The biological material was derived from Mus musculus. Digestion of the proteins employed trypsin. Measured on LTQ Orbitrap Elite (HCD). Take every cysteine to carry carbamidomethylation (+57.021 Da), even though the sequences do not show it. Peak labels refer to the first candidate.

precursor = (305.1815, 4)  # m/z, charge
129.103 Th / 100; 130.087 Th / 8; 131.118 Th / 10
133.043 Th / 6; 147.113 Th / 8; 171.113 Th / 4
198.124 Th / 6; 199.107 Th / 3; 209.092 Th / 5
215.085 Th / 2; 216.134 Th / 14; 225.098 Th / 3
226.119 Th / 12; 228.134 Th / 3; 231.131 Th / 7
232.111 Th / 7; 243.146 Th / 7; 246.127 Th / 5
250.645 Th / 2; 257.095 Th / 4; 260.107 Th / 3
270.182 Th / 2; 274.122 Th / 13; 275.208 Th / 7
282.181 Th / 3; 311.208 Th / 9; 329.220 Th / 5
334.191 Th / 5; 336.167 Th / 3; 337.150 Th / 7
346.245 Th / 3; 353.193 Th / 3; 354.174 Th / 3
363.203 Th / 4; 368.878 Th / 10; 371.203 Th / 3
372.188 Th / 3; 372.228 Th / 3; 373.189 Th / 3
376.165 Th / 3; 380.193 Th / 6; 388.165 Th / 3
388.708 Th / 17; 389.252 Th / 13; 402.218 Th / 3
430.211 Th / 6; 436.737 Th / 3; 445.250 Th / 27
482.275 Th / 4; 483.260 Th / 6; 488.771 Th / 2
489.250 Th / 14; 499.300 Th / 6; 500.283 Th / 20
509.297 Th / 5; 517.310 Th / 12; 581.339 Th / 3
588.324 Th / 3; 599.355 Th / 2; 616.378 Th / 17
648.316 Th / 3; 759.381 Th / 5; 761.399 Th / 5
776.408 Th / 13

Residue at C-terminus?
K, lysine.

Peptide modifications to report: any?
Negative.

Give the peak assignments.
y1 +K	147.113
y2 +K	275.208
y3 +N	389.252
y4 +Q	517.310
y5 +V	616.378
y6 +C	776.408
y6²⁺	388.708
y7²⁺ +L	445.250
y8²⁺ +K	509.297
y9³⁺ +S	368.878
b3 +LSK	329.220
y1-H2O	129.103
y1-NH3	130.087
y3-NH3	372.228
y4-H2O	499.300
y4-NH3	500.283
y4-NH3²⁺	250.645
y5-NH3	599.355
y6-NH3	759.381
y6-NH3²⁺	380.193
y7-NH3²⁺	436.737
b3-H2O	311.208
int. QNK	371.203
int. LCV	373.189
int. CVQ	388.165
int. KLC	402.218
int. SKLC	489.250
C(cam) immonium	133.043

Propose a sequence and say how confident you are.
LSKLCVQNKK
Confidence: near certain, 99%

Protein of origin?
Inositol 1,4,5-trisphosphate-gated calcium channel ITPR2 (Itpr2, Q9Z329), residues 1189 to 1198.

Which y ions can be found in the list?
y1, y2, y3, y4, y5, y6, y7, y8 and y9.